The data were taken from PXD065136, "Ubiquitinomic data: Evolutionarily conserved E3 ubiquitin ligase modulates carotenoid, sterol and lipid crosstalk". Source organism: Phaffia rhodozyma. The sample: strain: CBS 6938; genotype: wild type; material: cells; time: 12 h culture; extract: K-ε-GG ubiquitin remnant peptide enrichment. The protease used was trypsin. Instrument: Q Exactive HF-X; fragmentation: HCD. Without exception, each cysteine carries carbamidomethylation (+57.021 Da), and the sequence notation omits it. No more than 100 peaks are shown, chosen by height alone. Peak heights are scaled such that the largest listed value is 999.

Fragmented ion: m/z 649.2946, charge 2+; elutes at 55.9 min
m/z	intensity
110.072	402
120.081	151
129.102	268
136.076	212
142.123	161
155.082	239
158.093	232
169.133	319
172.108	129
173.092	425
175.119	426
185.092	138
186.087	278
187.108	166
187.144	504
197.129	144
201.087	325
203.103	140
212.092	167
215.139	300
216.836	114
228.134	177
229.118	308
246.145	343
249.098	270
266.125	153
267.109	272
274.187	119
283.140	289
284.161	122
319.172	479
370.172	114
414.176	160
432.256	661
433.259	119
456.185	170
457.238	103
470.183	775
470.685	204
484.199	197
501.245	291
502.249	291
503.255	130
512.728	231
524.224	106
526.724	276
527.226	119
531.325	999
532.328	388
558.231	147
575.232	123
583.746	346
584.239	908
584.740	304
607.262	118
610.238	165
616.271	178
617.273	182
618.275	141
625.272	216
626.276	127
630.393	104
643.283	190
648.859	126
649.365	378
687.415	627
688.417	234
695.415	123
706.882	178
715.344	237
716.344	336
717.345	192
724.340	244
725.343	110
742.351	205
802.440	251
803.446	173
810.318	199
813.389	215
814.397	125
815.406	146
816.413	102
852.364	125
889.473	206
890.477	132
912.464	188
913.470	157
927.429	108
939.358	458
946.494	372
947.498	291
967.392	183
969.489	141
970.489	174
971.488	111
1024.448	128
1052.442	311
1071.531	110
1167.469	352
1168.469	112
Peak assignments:
246.145 → y2 +NL
201.087 → b2 +AE
558.231 → b5 +GYH
810.318 → b7 +HD
939.358 → b8 +E
470.183 → b8^2
1052.442 → b9 +L
526.724 → b9^2
583.746 → b10^2 +N
228.134 → y2-H2O
229.118 → y2-NH3
575.232 → b10-NH3^2
173.092 → a2
1024.448 → a9
110.072 → imm(H)
136.076 → imm(Y)
470.685 → b8^2 iso1
527.226 → b9^2 iso1
Possible identities:
- AEGYHHDELNL - 99%
Modifications: none
Chemical formula: C56H80N16O20
Calculated monoisotopic mass: 1296.5735 Da
Explained intensity: 22%
Backbone bonds with an ion: 6 of 10
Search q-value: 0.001
Measured neutral mass: 1296.575 Da
Termini: one end was not made by the enzyme
Stretches of unproven order: A1-E2, G3-H5, H6-D7